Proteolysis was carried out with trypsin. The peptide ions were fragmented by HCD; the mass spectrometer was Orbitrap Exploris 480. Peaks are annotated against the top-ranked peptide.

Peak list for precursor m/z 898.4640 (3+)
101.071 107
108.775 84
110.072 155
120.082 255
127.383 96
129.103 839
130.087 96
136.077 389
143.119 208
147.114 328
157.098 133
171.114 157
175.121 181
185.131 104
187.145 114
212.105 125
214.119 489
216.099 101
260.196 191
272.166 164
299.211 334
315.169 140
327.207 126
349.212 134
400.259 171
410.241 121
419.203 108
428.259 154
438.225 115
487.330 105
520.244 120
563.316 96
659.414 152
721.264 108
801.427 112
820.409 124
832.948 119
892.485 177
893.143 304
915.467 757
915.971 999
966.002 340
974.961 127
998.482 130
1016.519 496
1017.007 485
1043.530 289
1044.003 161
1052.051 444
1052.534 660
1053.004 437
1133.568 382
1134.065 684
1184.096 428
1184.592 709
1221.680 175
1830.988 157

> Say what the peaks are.
147.114	y1 +K
260.196	y2 +L
187.145	y3++ +I
487.330	y4 +N
659.414	y6 +AT
1221.680	y12
801.427	y16++
915.467	y18++ +PM
966.002	y19++ +T
1016.519	y20++ +T
1052.051	y21++ +A
1133.568	y22++ +Y
1184.096	y23++ +T
157.098	b2 +GV
214.119	b3 +G
327.207	b4 +L
428.259	b5 +T
130.087	y1-NH3
1043.530	y21-NH3++
410.241	b5-H2O
129.103	a2
299.211	a4
400.259	a5
143.119	int. GL-CO
171.114	int. GL
216.099	int. TN
110.072	immonium H
136.077	immonium Y
915.971	y18++ M+1
1134.065	y22++ M+1
1184.592	y23++ M+1

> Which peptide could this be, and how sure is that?
1. GVGLTYATTPMGADHTAGYAVATNILK: 99%

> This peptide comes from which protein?
Aldehyde ferredoxin oxidoreductase (C3Y92_00790, A0A4V0YQC8, Solidesulfovibrio carbinolicus), residues 427 to 453.

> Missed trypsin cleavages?
Missed cleavages: none.